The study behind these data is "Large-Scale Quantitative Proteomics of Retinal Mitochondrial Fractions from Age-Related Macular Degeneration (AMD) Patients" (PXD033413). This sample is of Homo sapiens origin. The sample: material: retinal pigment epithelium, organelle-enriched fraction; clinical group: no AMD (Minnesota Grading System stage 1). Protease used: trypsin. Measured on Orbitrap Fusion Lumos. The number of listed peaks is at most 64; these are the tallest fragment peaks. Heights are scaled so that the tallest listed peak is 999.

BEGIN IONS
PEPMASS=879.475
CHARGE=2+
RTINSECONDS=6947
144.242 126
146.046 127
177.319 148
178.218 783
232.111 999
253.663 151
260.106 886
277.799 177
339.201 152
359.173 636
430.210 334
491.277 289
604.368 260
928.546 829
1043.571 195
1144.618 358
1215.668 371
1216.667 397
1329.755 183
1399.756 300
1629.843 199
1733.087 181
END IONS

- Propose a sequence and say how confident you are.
  C[Carbamidomethyl]VVALATDPNILSLSGK
Probability: 0.99
Other possibilities: -

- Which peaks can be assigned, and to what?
  a2 (232.111), b2 (260.106), y9 (928.546), b3 (359.173), y12 iso1 (1216.667), y12 (1215.668), y11 (1144.618), b4 (430.210), y5 (491.277), y6 (604.368), y10 (1043.571)

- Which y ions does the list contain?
  y5, y6, y9, y10, y11 and y12.

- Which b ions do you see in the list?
  b2, b3 and b4.

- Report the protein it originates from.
  Dehydrogenase/reductase SDR family member 1 (DHRS1, Q96LJ7), residues 235 to 251.